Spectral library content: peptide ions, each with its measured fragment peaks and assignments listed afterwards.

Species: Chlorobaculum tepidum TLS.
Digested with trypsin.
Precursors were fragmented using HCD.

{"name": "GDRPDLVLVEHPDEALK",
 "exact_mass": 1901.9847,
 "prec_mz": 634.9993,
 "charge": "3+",
 "mz_array": [185.164, 197.128, 199.180, 201.123, 215.139, 240.170, 243.133, 268.165, 318.109, 339.203, 349.119, 356.217, 359.192, 379.197, 410.199, 410.240, 430.266, 464.287, 481.171, 492.282, 563.317, 671.410, 672.355, 676.377, 722.358, 753.388, 755.393, 782.442, 786.887, 789.462, 799.467, 819.393, 822.405, 866.474, 904.489, 912.553, 965.539, 1037.525, 1094.582, 1231.638],
 "intensity_array": [208, 317, 428, 231, 738, 815, 764, 281, 216, 527, 266, 216, 329, 303, 532, 205, 854, 464, 409, 524, 278, 488, 603, 999, 321, 345, 335, 312, 263, 239, 390, 593, 420, 418, 966, 241, 282, 245, 441, 283],
 "ann": ["", "", "", "", "", "", "", "", "", "", "", "", "", "", "", "", "", "", "", "", "", "", "y6", "", "b13²⁺", "b7", "", "", "b14²⁺", "", "", "", "b15²⁺", "b8", "", "", "b9", "y9", "b10", "b11"]}
Confidence in the match: 0.99

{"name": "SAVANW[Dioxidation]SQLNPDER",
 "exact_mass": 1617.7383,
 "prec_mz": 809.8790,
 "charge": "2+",
 "mz_array": [191.081, 196.386, 200.401, 213.124, 250.159, 258.144, 269.126, 304.161, 516.241, 630.282, 743.367, 958.456, 1001.959, 1002.157, 1002.274, 1176.534, 1266.737, 1290.574, 1344.584, 1350.576, 1361.598, 1379.744],
 "intensity_array": [322, 142, 156, 177, 172, 388, 169, 999, 579, 394, 421, 584, 208, 208, 215, 309, 179, 345, 182, 192, 262, 163],
 "ann": ["", "", "", "", "", "b3", "", "y2", "y4", "y5", "y6", "y8", "", "", "", "y9", "", "y10", "y11-NH3", "", "y11", ""]}
Confidence in the match: 0.90

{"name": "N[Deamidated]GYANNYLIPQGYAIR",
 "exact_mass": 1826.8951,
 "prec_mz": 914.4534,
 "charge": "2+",
 "mz_array": [186.087, 226.118, 229.093, 283.140, 288.203, 291.097, 292.129, 308.125, 336.119, 359.240, 375.130, 379.161, 392.156, 405.141, 407.157, 418.209, 446.204, 476.178, 489.244, 504.172, 517.240, 573.194, 579.326, 590.220, 601.191, 618.216, 630.325, 736.262, 764.255, 781.279, 786.427, 787.413, 804.436, 917.520, 1030.604, 1193.668, 1307.710, 1308.712, 1421.755, 1422.753],
 "intensity_array": [23, 34, 26, 30, 19, 21, 23, 22, 50, 29, 21, 29, 29, 25, 28, 35, 37, 42, 19, 45, 36, 32, 37, 19, 40, 80, 39, 23, 29, 59, 25, 88, 999, 232, 225, 130, 57, 84, 53, 65],
 "ann": ["internal AN", "internal PQ", "internal NN", "internal PQG", "y2", "", "internal GYA", "a3", "b3", "y3", "", "a4", "internal NNY", "", "b4", "", "internal PQGY", "", "", "b5-NH3", "internal PQGYA", "", "y5", "", "", "b6-NH3", "internal PQGYAI", "", "", "b7-NH3", "", "y7-NH3", "y7", "y8", "y9", "y10", "y11", "y11 13C", "y12", "y12 13C"]}
Confidence in the match: 0.90